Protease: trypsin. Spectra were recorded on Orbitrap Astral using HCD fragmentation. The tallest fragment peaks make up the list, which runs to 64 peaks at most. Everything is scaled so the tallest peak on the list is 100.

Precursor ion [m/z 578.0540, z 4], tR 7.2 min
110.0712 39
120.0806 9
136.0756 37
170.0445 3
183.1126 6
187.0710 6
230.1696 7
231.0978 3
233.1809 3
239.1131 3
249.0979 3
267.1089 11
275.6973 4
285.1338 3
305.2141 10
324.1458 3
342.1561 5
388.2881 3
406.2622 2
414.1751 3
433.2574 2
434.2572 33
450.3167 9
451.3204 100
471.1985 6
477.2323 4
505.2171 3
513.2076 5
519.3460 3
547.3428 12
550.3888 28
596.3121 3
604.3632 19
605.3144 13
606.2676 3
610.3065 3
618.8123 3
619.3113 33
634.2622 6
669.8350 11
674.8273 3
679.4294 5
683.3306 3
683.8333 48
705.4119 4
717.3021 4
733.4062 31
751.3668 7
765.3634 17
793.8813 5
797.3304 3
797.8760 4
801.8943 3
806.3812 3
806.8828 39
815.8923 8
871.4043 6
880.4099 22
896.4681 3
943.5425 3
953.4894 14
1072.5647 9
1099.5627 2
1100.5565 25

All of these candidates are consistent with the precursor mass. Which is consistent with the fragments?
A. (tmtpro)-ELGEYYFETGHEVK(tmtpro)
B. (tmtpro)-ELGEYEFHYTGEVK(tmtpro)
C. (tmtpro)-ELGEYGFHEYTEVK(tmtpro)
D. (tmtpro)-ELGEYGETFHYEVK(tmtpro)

Choose C, (tmtpro)-ELGEYGFHEYTEVK(tmtpro).

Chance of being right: 0.99
Peak annotations: imm H = 110.0712 | imm F = 120.0806 | imm Y = 136.0756 | GE internal = 187.0710 | TE internal = 231.0978 | HE-CO internal = 239.1131 | HE-H2O internal = 249.0979 | HE internal = 267.1089 | y2 2+ = 275.6973 | FH internal = 285.1338 | whole tag = 305.2141 | GFH internal = 342.1561 | a1 = 406.2622 | FHE internal = 414.1751 | b1 = 434.2572 | y1 = 451.3204 | GFHE internal = 471.1985 | YGFH internal = 505.2171 | a2 = 519.3460 | b2 = 547.3428 | y2 = 550.3888 | b3 = 604.3632 | b8-H2O 2+ = 610.3065 | b8 2+ = 619.3113 | b9-H2O 2+ = 674.8273 | y3 = 679.4294 | b9 2+ = 683.8333 | a4 = 705.4119 | b4 = 733.4062 | b10 2+ = 765.3634 | b11-H2O 2+ = 806.8828 | b11 2+ = 815.8923 | b12-H2O 2+ = 871.4043 | b12 2+ = 880.4099 | b5 = 896.4681 | y5 = 943.5425 | b6 = 953.4894 | a7 = 1072.5647 | b7 = 1100.5565